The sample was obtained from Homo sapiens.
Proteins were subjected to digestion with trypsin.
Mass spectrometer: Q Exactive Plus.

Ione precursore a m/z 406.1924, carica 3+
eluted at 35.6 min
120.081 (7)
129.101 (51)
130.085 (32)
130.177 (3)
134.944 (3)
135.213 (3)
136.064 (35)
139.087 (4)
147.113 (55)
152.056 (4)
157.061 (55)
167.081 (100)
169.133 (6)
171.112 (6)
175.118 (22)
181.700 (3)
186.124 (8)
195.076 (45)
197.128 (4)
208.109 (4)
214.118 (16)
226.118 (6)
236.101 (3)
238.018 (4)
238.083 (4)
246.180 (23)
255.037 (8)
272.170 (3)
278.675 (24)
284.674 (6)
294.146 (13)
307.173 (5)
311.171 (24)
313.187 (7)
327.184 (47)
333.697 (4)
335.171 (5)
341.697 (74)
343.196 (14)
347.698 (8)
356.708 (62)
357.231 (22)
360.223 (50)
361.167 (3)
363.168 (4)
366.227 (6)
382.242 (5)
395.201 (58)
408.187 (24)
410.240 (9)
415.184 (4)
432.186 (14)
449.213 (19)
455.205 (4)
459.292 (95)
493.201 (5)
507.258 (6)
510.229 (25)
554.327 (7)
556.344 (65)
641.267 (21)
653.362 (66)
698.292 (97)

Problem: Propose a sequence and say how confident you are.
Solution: KKDALES(+79.97)AM(+15.99)K
Reliability: 0.95

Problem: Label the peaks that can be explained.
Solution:
  129.101 b2++
  130.085 y1-NH3+
  147.113 y1+
  278.675 b5++
  294.146 y2+
  343.196 b6++
  556.344 b5+

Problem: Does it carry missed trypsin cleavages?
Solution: Uncut after K1 and K2; total 2.